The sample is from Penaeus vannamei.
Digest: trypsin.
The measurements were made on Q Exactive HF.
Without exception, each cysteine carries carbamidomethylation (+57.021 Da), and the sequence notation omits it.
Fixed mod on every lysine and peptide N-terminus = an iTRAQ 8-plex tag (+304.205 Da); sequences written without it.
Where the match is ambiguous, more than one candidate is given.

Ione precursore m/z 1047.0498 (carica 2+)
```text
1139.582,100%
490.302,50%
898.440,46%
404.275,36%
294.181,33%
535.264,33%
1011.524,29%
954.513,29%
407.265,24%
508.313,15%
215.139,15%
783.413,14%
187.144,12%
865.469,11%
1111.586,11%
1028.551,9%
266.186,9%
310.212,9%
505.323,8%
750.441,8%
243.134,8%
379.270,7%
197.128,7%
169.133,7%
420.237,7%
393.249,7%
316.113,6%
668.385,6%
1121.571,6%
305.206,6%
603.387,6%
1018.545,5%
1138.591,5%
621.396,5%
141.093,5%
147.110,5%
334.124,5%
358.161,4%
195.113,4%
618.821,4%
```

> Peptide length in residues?
It contains 16 residues.

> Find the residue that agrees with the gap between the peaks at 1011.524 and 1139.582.
Gap 128.058: glutamine (Q), residue mass 128.059.

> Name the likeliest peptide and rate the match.
1. VTYDDIQPPVLTIEDA | 0.99

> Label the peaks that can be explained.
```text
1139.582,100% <b(7)>
490.302,50% <n/a>
898.440,46% <b(5)>
404.275,36% <b(1)>
294.181,33% <int. PPV>
535.264,33% <n/a>
1011.524,29% <b(6)>
954.513,29% <y(9)>
407.265,24% <int. PPVL>
508.313,15% <int. PPVLT>
215.139,15% <int. LT>
783.413,14% <b(4)>
187.144,12% <int. LT-CO>
865.469,11% <n/a>
1111.586,11% <a(7)>
1028.551,9% <n/a>
266.186,9% <n/a>
310.212,9% <int. PVL>
505.323,8% <b(2)>
750.441,8% <n/a>
243.134,8% <int. IE>
379.270,7% <n/a>
197.128,7% <int. PV>
169.133,7% <int. PV-CO>
420.237,7% <n/a>
393.249,7% <n/a>
316.113,6% <y(3)-H2O>
668.385,6% <b(3)>
1121.571,6% <b(7)-H2O>
305.206,6% <n/a>
603.387,6% <n/a>
1018.545,5% <n/a>
1138.591,5% <n/a>
621.396,5% <int. PPVLTI>
141.093,5% <n/a>
147.110,5% <n/a>
334.124,5% <y(3)>
358.161,4% <int. IED>
195.113,4% <int. PP>
618.821,4% <n/a>
```

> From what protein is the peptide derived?
Putative xanthine dehydrogenase-like (C7M84_017828, A0A3R7LTW6), residues 1471 to 1486.

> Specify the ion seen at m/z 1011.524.
That's b(6) at m/z 1011.524, in other words the first 6 residues (VTYDDI), charge 1+.

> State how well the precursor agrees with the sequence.
The error is -1.5 ppm relative to the theoretical m/z of 1047.0514.